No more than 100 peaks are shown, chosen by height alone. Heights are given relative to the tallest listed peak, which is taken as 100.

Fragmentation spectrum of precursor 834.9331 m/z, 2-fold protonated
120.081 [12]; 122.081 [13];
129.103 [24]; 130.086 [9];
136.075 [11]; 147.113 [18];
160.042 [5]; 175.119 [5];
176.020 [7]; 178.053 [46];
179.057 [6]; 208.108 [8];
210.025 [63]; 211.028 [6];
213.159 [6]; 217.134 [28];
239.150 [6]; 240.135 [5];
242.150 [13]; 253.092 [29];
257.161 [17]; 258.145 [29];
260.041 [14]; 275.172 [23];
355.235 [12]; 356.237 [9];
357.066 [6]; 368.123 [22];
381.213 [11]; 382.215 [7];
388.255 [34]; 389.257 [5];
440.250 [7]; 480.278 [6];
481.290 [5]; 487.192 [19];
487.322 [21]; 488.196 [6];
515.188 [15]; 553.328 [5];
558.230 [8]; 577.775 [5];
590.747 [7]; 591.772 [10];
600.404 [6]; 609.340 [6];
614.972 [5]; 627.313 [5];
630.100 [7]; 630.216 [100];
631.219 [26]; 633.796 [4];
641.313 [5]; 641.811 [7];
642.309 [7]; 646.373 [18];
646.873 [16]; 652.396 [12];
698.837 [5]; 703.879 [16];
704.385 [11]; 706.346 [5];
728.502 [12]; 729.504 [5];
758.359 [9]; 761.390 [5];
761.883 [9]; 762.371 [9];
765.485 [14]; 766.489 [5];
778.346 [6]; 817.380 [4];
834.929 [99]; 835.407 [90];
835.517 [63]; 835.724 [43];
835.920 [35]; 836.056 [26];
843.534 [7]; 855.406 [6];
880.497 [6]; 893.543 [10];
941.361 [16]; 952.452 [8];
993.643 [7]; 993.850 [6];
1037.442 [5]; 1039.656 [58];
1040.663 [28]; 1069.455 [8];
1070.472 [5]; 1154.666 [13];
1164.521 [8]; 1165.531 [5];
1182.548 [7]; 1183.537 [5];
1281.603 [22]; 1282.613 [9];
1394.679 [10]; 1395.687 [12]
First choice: FDDHDPVDKIVLQK
ID confidence: 0.99
Alternatives: nothing close
Elemental formula: C75H117N19O24 | Theoretical neutral mass: 1667.8519 Da | Explained intensity: 55% | Cleavages seen: 12 of 13 | Source protein: Heterogeneous nuclear ribonucleoproteins A2/B1 (HNRNPA2B1, P22626) | Residues: 160-173 | Precursor neutral mass: 1667.852 Da | Termini: one end was not made by the enzyme | Order taken from the database: P6-V7
Explained peaks: 630.216 [b(5)], 834.929 [parent++], 1039.656 [y(9)], 388.255 [y(3)], 258.145 [y(2)-NH3], 253.092 [int. DH], 1040.663 [y(9) isotope], 631.219 [b(5) isotope], 129.103 [y(1)-H2O], 275.172 [y(2)], 1281.603 [b(11)], 368.123 [int. DDH], 487.322 [y(4)], 487.192 [a(4)], 646.373 [y(11)++], 147.113 [y(1)], 257.161 [y(2)-H2O], 646.873 [y(11)++ isotope], 703.879 [y(12)++], 941.361 [b(8)], 515.188 [b(4)], 1154.666 [y(10)], 242.150 [int. LQ], 728.502 [y(6)], 1395.687 [b(12) isotope], 120.081 [immonium F], 704.385 [y(12)++ isotope], 1394.679 [b(12)], 591.772 [b(10)++], 130.086 [y(1)-NH3], 761.883 [b(13)++], 1282.613 [b(11) isotope], 1164.521 [b(10)-H2O], 1069.455 [b(9)], 843.534 [y(7)], 641.811 [b(11)++ isotope], 1182.548 [b(10)], 440.250 [int. PVDK], 642.309 [b(11)++ 2nd isotope], 213.159 [int. IV], 600.404 [y(5)], 488.196 [a(4) isotope], 761.390 [y(13)++], 1165.531 [b(10)-H2O isotope], 389.257 [y(3) isotope], 641.313 [b(11)++], 729.504 [y(6) isotope]

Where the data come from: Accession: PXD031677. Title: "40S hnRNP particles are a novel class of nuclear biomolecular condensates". The sample comes from Homo sapiens. The digest was prepared with trypsin.